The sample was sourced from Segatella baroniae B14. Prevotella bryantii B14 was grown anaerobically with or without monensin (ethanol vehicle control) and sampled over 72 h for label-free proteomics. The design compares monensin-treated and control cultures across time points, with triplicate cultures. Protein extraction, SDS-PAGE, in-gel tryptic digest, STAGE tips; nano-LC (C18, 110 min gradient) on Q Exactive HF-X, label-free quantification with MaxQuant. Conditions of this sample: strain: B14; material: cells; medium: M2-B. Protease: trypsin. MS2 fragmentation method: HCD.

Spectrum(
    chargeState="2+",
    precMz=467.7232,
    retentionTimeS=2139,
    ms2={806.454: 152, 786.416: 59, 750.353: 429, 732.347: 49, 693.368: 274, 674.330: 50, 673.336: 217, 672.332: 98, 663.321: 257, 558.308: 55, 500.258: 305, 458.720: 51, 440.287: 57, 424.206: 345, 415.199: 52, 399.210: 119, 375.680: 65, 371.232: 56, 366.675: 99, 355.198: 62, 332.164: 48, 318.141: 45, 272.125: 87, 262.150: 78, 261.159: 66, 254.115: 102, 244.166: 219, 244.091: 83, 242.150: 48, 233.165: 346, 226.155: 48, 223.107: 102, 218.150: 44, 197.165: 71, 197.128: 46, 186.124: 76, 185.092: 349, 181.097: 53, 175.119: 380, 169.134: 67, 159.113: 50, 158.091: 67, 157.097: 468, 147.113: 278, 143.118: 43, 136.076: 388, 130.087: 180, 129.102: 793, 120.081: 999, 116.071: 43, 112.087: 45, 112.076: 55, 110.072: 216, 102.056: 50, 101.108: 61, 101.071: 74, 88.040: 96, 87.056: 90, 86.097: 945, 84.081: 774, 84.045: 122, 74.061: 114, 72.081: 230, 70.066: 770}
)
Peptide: SPSYTHSR (prob. 0.99)
PTMs: none
Formula: C39H59N13O14
Theoretical neutral mass: 933.4304 Da
Precursor error: +1.5 ppm
Share of listed intensity explained: 40%
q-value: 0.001
Species: Segatella baroniae
Neutral mass: 933.432 Da
Assignments: 70.07 = immonium P, 74.06 = immonium T, 110.07 = immonium H, 112.09 = immonium R-NH3, 136.08 = immonium Y, 157.10 = a(2)+, 158.09 = y(1)-NH3+, 175.12 = y(1)+, 185.09 = b(2)+, 254.12 = b(3)-H2O+, 262.15 = y(2)+, 272.13 = b(3)+, 332.16 = y(5)++, 366.68 = y(6)-H2O++, 375.68 = y(6)++, 399.21 = y(3)+, 415.20 = y(7)-H2O++, 424.21 = y(7)++, 458.72 = precursor-H2O++, 500.26 = y(4)+, 663.32 = y(5)+, 732.35 = y(6)-H2O+, 750.35 = y(6)+